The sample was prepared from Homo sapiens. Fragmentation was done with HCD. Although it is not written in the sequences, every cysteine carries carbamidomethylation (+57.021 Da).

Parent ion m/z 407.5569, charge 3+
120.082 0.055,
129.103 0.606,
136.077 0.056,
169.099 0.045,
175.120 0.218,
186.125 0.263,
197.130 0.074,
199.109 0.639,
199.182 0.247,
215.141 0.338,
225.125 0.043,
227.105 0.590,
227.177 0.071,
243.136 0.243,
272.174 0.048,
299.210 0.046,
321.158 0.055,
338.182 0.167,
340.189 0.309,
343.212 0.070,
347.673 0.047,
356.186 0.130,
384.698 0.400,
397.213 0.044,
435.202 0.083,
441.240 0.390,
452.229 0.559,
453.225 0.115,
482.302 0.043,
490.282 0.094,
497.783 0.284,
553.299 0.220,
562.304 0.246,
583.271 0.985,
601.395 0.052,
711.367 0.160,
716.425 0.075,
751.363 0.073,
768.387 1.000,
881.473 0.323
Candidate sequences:
* PELLGKMNYR (confidence 99%)
Modifications: none; Intensity explained: 86%; Measured neutral mass: 1219.649 Da
Ion assignments:
m/z 136.08: immonium Y
m/z 175.12: y1
m/z 186.13: int(GK)
m/z 199.11: a2
m/z 199.18: int(LL-CO)
m/z 215.14: int(EL-CO)
m/z 225.13: int(EL-H2O)
m/z 227.11: b2
m/z 227.18: int(LL)
m/z 243.14: int(EL)
m/z 299.21: int(LGK)
m/z 321.16: y2-NH3
m/z 338.18: y2
m/z 340.19: b3
m/z 347.67: y5-NH3++
m/z 356.19: y5++
m/z 384.70: y6++
m/z 435.20: y3-NH3
m/z 441.24: y7++
m/z 452.23: y3
m/z 497.78: y8++
m/z 553.30: y9-H2O++
m/z 562.30: y9++
m/z 583.27: y4
m/z 711.37: y5
m/z 751.36: y6-NH3
m/z 768.39: y6
m/z 881.47: y7